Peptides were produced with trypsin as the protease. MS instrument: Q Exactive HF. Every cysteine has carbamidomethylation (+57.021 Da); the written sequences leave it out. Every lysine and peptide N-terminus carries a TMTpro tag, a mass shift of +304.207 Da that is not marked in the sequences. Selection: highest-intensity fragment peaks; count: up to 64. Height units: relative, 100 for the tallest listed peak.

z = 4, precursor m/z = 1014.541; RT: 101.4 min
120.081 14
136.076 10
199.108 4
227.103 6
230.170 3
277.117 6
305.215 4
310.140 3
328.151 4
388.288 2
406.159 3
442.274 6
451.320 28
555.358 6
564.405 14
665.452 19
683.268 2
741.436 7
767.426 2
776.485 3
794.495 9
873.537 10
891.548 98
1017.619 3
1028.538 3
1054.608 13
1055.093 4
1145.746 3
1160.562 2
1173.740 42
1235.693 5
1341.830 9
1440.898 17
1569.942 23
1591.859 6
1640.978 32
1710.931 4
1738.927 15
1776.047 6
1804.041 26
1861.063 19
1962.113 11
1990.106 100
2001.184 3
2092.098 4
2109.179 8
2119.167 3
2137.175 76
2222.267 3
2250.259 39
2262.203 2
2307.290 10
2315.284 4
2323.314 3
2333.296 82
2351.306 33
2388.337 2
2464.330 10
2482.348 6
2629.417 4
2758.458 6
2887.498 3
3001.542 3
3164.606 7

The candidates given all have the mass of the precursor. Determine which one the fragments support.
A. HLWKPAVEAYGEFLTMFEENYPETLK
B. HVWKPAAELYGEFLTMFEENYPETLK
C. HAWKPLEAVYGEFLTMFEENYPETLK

The answer is A, HLWKPAVEAYGEFLTMFEENYPETLK.

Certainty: 99%
Peak labels:
451.320: y1+ +K
564.405: y2+ +L
665.452: y3+ +T
794.495: y4+ +E
891.548: y5+ +P
1054.608: y6+ +Y
442.274: b1+ +H
555.358: b2+ +L
741.436: b3+ +W
1173.740: b4+ +K
1341.830: b6+ +PA
1440.898: b7+ +V
1569.942: b8+ +E
1640.978: b9+ +A
1804.041: b10+ +Y
1861.063: b11+ +G
1990.106: b12+ +E
2137.175: b13+ +F
2250.259: b14+ +L
2351.306: b15+ +T
2482.348: b16+ +M
2629.417: b17+ +F
2758.458: b18+ +E
2887.498: b19+ +E
3001.542: b20+ +N
3164.606: b21+ +Y
776.485: y4-H2O+
873.537: y5-H2O+
2119.167: b13-H2O+
2333.296: b15-H2O+
2464.330: b16-H2O+
1145.746: a4+
1776.047: a10+
1962.113: a12+
2109.179: a13+
2222.267: a14+
2323.314: a15+
199.108: int. PE-CO
227.103: int. PE
277.117: int. EF
310.140: int. PET-H2O
328.151: int. PET
406.159: int. FEE
120.081: imm. F
136.076: imm. Y
305.215: intact tag